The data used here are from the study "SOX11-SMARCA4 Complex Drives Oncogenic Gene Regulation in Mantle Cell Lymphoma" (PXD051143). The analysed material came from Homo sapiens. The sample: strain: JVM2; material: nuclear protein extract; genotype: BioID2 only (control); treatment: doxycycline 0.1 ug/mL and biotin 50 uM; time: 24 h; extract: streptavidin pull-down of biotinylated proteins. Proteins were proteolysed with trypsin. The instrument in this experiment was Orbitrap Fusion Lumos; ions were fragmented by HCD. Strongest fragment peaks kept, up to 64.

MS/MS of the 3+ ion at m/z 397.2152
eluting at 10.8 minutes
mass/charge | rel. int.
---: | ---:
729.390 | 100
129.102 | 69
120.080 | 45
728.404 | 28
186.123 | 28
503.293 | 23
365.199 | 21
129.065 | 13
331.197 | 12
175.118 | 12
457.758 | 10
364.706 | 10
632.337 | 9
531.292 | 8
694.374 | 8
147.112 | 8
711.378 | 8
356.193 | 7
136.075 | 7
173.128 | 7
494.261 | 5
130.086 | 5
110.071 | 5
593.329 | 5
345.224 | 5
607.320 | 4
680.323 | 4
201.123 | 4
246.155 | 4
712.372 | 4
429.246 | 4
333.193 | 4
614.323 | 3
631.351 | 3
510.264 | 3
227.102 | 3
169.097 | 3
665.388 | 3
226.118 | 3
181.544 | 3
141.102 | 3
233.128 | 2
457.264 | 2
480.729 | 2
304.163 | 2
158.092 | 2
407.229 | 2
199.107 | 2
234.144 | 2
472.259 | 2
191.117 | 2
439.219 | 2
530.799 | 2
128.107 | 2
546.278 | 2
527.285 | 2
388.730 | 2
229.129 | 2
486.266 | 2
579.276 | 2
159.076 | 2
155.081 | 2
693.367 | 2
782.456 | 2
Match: GAFGKPQ[+0.9840]GTVAR (0.98)
Mods: deamidation on Q7; Calculated mass: 1188.6251 Da; Mass error: -1.1 ppm; Explained intensity: 59%; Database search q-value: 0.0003; Measured neutral mass: 1188.624 Da; Stretches of unproven order: G1-A2, G8-T9
Fragment ions: 120.080 is imm F, 129.065 is b(2), 158.092 is y(1)-NH3, 159.076 is int(GT), 173.128 is int(TV-CO), 175.118 is y(1), 186.123 is int(GK), 199.107 is int(PQ[+0.9840]-CO), 201.123 is int(TV), 227.102 is int(PQ[+0.9840]), 229.129 is y(2)-NH3, 246.155 is y(2), 333.193 is int(FGK), 345.224 is y(3), 356.193 is y(7)-H2O^2, 365.199 is y(7)^2, 429.246 is y(8)^2, 457.758 is y(9)^2, 486.266 is y(5)-NH3, 503.293 is y(5), 531.292 is y(10)^2, 614.323 is y(6)-H2O, 632.337 is y(6), 711.378 is y(7)-H2O, 712.372 is y(7)-NH3, 729.390 is y(7)